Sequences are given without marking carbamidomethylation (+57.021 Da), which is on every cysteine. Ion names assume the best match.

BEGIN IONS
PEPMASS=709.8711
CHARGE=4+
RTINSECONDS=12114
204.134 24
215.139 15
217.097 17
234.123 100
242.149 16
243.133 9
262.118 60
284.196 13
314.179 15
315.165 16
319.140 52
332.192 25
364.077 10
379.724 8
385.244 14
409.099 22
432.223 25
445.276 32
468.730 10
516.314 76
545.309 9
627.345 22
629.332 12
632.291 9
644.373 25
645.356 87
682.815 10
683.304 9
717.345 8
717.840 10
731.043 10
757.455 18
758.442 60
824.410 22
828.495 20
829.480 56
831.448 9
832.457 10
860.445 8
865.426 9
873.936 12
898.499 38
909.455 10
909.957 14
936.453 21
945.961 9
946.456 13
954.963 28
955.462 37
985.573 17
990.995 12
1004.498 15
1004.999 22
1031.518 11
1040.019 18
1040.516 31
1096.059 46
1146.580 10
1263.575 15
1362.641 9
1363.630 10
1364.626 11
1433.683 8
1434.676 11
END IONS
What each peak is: 204.13 = y2; 332.19 = y3; 445.28 = y4; 516.31 = y5; 645.36 = y6; 758.44 = y7; 379.72 = y7++; 829.48 = y8; 985.57 = y10; 991.00 = y18++; 1096.06 = y20++; 731.04 = y20+++; 1146.58 = y21++; 262.12 = b2; 319.14 = b3; 432.22 = b4; 545.31 = b5; 954.96 = b17++; 1004.50 = b18++; 1040.02 = b19++; 315.17 = y3-NH3; 629.33 = b6-NH3; 945.96 = b17-H2O++; 946.46 = b17-NH3++; 234.12 = a2; 215.14 = int. LT; 242.15 = int. LQ; 243.13 = int. IE; 284.20 = int. GLL; 385.24 = int. GLLT; 955.46 = b17++ isotope; 1005.00 = b18++ isotope; 1040.52 = b19++ isotope
Suggested sequence: NFGLLTPIEQHHAETYGVALQ[+0.9840]ALQGK
Match probability: 0.98
Monoisotopic mass: 2835.4555 Da | Mass error: -0.1 ppm | Explained intensity: 69% | Backbone bonds with an ion: 15 of 25 | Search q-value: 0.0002

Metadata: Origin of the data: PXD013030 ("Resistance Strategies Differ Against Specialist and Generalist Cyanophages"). The sample: organism: Synechococcus; treatment: uninfected. Digested with trypsin. Spectra were acquired by HCD fragmentation; the instrument was Q Exactive.